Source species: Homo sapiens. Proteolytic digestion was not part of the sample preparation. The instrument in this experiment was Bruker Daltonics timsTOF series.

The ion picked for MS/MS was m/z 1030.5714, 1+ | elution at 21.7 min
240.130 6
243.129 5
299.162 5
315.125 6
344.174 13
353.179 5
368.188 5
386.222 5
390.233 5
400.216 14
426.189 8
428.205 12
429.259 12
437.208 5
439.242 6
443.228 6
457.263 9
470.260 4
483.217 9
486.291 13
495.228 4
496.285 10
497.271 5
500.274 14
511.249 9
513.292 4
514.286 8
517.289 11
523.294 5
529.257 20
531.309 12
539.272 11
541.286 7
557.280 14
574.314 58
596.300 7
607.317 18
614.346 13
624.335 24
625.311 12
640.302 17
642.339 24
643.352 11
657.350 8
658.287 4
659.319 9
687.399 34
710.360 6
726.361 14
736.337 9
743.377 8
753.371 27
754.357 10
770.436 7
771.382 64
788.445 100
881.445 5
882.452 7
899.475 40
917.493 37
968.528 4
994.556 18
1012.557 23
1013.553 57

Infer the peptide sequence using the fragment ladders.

For the precursor at m/z 1030.5714 in charge state 1+, the neutral mass is 1029.564 Da.

y series | from C-terminus | start H2O + H+ (19.018):
y(n) 517.289: +498.271 = residues left unassigned
y(n) 574.314: +57.025 = G
y(n) 687.399: +113.085 = L/I
y(n) 788.445: +101.046 = T
y(n) 917.493: +129.048 = E
Whole peptide (MH+) minus the last y ion: 113.08 = L/I

b series, N-terminal end first, starting from the mass of a proton (1.007):
b2 243.129: +242.122 = a gap consistent with E + L/I, or K + N
b3 344.174: +101.045 = T
b4 457.263: +113.089 = L/I
b5 514.286: +57.023 = G
b6 642.339: +128.053 = Q
b7 771.382: +129.043 = E
b8 899.475: +128.093 = K
MH+ minus water minus the last b ion: 113.09 = L/I

The match is LETLGQEKL (calculated mass 1029.571 Da). The ladders do not distinguish L from I.

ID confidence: almost certain
Ion assignments: 243.129 b2 | 315.125 internal-GQE | 344.174 b3 | 400.216 internal-TLGQ | 428.205 internal-LGQE | 443.228 internal-GQEK | 457.263 b4 | 486.291 a5 | 500.274 y4-NH3 | 514.286 b5 | 517.289 y4 | 557.280 y5-NH3 | 574.314 y5 | 614.346 a6 | 624.335 b6-H2O | 625.311 b6-NH3 | 642.339 b6 | 643.352 b6 13C | 687.399 y6 | 743.377 a7 | 753.371 b7-H2O | 754.357 b7-NH3 | 770.436 y7-H2O | 771.382 b7 | 788.445 y7 | 882.452 b8-NH3 | 899.475 b8 | 917.493 y8 | 1012.557 precursor-H2O | 1013.553 precursor-NH3